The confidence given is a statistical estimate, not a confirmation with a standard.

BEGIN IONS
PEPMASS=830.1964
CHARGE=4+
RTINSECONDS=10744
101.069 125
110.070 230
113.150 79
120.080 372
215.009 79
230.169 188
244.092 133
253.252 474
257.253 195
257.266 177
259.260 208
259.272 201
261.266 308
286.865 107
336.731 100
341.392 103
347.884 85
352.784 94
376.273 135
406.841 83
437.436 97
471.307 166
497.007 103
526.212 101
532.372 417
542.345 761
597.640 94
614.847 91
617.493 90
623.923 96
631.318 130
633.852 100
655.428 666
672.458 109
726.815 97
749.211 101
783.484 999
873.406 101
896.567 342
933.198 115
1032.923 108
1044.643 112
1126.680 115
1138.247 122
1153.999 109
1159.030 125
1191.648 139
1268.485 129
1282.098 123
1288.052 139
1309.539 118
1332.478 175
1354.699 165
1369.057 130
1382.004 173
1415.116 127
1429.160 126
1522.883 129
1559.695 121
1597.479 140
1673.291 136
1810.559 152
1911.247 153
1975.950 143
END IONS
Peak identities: Q immonium (101.07), H immonium (110.07), F immonium (120.08), intact tag (230.17), internal GGE (244.09), b2 (471.31), y2 (532.37), b3 (542.35), b4 (655.43), b5 (783.48), b6 (896.57), y9 (1191.65), y10 (1354.70)
Match: (+229.16)-IQALQLFADQLIGGEHYDSGAITDK(+229.16)R
Confidence: good, 90%
Next best: none close
Mods: a TMT 6/10/11-plex tag on the N-terminus and a TMT 6/10/11-plex tag on K25
Molecular formula: C142[13C]8H239N37[15N]2O45
Calculated mass: 3316.7821 Da
Explained intensity: 41%
Bond coverage: 8 of 25
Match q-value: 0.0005
Species: Mytilus galloprovincialis
Order not fixed by the main ion series: I1-Q2, F7-H16, D18-D24, K25-R26

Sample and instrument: The biological material was derived from Mytilus galloprovincialis. Conditions of this sample: material: oocytes; multiplexed conditions: seawater control, DMSO 1.5 M, ethylene glycol 1.5 M, each cryoprotectant with flash freezing or monitored slow freezing; fraction: 7. For digestion, trypsin was used. Acquisition was done on LTQ Orbitrap Elite.